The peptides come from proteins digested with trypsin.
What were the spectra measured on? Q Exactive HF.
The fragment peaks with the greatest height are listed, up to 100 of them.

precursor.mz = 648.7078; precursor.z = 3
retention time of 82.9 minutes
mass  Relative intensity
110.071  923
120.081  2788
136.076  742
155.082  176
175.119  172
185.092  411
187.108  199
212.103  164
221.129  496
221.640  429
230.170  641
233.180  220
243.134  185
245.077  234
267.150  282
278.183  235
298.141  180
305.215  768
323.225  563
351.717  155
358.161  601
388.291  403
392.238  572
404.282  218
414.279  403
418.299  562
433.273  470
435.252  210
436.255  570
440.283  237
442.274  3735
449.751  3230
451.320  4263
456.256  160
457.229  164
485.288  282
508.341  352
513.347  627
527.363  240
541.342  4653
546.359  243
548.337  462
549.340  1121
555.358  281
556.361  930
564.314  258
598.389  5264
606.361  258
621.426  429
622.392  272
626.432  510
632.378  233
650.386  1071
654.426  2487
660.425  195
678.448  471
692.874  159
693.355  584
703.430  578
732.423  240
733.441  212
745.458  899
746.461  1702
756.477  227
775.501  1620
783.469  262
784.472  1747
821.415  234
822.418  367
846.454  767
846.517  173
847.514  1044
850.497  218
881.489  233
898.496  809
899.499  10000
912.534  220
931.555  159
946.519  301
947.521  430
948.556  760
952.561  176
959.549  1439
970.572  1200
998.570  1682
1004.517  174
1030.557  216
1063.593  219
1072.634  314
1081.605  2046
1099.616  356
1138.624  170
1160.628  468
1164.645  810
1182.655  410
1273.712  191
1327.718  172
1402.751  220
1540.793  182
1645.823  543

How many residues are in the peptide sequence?
The peptide has 11 residues.

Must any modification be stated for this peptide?
Yes, the peptide bears a TMTpro tag on the N-terminus and a TMTpro tag on K11.

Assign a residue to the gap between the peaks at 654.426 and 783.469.
The observed gap, 129.043, agrees with the residue mass of glutamate (E), 129.043.

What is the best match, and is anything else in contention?
[TMTpro]-HVLEDVTTFFK[TMTpro]
Confidence: high

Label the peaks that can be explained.
110.071 immonium H | 120.081 immonium F | 221.640 b1++ | 305.215 tag ion | 358.161 internal-LED | 392.238 b4++ | 414.279 a1 | 442.274 b1 | 449.751 b5++ | 451.320 y1 | 457.229 internal-VLED | 513.347 a2 | 541.342 b2 | 598.389 y2 | 626.432 a3 | 654.426 b3 | 745.458 y3 | 783.469 b4 | 898.496 b5

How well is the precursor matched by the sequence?
Compared with the calculated m/z (648.7077), the error amounts to +0.1 ppm.

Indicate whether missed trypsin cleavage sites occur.
It has none.